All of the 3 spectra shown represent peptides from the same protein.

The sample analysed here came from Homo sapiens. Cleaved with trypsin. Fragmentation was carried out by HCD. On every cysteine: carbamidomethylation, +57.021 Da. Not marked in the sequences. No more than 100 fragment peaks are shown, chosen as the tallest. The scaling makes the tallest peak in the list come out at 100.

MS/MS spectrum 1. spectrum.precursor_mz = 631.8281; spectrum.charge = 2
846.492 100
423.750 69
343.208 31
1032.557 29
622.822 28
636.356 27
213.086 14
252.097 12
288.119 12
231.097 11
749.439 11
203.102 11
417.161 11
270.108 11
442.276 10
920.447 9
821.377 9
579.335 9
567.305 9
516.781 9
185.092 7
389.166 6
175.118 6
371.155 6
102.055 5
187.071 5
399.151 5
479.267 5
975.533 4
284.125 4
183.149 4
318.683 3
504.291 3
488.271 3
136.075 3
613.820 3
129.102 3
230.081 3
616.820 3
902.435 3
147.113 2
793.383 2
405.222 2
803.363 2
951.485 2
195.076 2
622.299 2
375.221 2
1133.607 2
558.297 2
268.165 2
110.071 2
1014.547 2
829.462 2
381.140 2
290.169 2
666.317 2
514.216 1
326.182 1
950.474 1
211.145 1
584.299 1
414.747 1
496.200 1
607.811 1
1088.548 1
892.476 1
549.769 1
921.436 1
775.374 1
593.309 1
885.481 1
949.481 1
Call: [Acetyl]-STGEPLGHVPAR [confident]
Identified fragments: 102.06 a1 | 110.07 Imm-H | 175.12 y1 | 183.15 PL-CO internal | 187.07 GE internal | 203.10 a2 | 211.15 PL internal | 213.09 b2-H2O | 231.10 b2 | 268.17 PLG internal | 270.11 b3-H2O | 284.13 GEP internal | 288.12 b3 | 318.68 y6^2 | 326.18 y3-NH3 | 343.21 y3 | 375.22 y7^2 | 389.17 a4 | 399.15 b4-H2O | 405.22 PLGH internal | 417.16 b4 | 423.75 y8^2 | 442.28 y4 | 479.27 y9-H2O^2 | 488.27 y9^2 | 496.20 b5-H2O | 504.29 PLGHV internal | 514.22 b5 | 516.78 y10^2 | 558.30 y11-H2O^2 | 567.31 y11^2 | 579.34 y5 | 622.82 prec-H2O^2 | 636.36 y6 | 749.44 y7 | 793.38 a8 | 803.36 b8-H2O | 821.38 b8 | 829.46 y8-NH3 | 846.49 y8 | 902.44 b9-H2O | 920.45 b9 | 975.53 y9 | 1014.55 y10-H2O | 1032.56 y10 | 1133.61 y11

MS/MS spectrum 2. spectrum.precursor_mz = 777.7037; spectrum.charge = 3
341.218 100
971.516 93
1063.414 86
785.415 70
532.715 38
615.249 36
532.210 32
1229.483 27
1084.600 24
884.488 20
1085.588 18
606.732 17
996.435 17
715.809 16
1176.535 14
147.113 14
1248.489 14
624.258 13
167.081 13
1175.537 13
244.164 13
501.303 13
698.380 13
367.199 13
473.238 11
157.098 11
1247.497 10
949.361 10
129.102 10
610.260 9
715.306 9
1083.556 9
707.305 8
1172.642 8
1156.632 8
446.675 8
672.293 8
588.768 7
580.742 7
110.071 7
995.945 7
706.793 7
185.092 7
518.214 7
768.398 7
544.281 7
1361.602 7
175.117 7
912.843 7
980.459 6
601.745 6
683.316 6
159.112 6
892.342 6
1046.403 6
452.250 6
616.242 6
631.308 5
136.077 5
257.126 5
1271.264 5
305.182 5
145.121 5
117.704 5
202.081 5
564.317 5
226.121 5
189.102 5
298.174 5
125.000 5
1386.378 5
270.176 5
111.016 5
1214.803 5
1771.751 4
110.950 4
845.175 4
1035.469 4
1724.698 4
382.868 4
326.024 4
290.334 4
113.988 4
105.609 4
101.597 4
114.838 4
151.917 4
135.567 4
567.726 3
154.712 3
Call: [Acetyl]-M[Oxidation]ETTHSFGNPSISVSTQQPPK [confident]
Identified fragments: 110.07 Imm-H | 129.10 y1-H2O | 147.11 y1 | 157.10 PS-CO internal | 167.08 PS-H2O internal | 185.09 PS internal | 226.12 QP internal | 244.16 y2 | 257.13 QQ internal | 298.17 PSI internal | 341.22 y3 | 446.68 b7^2 | 452.25 y4-NH3 | 532.21 b9^2 | 532.72 b9^2 isotope | 580.74 b10^2 | 615.25 b11-H2O^2 | 624.26 b11^2 | 698.38 y6 | 715.31 b13-H2O^2 | 768.40 y7-NH3 | 785.42 y7 | 884.49 y8 | 892.34 b7 | 949.36 b8 | 971.52 y9 | 995.95 b18^2 | 1035.47 b19-H2O^2 | 1063.41 b9 | 1084.60 y10 | 1229.48 b11-H2O | 1247.50 b11

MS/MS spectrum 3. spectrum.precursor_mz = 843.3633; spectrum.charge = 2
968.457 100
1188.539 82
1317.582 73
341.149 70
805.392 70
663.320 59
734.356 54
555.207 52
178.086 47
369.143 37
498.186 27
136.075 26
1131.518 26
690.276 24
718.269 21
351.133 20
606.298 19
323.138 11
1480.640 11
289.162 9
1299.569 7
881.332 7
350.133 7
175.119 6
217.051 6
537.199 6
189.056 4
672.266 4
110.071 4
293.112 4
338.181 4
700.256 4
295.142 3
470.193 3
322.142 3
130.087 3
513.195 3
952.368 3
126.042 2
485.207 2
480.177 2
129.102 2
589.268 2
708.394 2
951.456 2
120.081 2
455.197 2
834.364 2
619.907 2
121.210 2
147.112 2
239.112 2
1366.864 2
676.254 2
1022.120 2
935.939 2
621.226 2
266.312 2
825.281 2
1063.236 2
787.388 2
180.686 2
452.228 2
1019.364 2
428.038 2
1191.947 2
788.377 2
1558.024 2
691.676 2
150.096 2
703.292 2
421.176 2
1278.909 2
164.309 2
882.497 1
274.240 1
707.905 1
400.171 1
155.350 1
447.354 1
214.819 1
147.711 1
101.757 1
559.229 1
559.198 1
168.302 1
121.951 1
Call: [Acetyl]-YYEGYYAAGPGYGGR [confident]
Identified fragments: 136.08 Imm-Y | 175.12 y1 | 178.09 a1 | 289.16 y3 | 293.11 YE internal | 341.15 a2 | 350.13 YEG internal | 351.13 b2-H2O | 369.14 b2 | 452.23 y4 | 470.19 a3 | 480.18 b3-H2O | 498.19 b3 | 513.20 YEGY internal | 537.20 b4-H2O | 555.21 b4 | 589.27 y6-NH3 | 606.30 y6 | 663.32 y7 | 690.28 a5 | 700.26 b5-H2O | 718.27 b5 | 734.36 y8 | 805.39 y9 | 834.36 prec-H2O^2 | 881.33 b6 | 952.37 b7 | 968.46 y10 | 1131.52 y11 | 1188.54 y12 | 1299.57 y13-H2O | 1317.58 y13 | 1480.64 y14

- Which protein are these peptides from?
  Lipoma-preferred partner (LPP, Q93052).

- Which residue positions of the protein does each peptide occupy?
  STGEPLGHVPAR (11-22), METTHSFGNPSISVSTQQPPK (23-43), YYEGYYAAGPGYGGR (296-310).

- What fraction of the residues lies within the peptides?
  Coverage by residue: 48 of 612 (8%).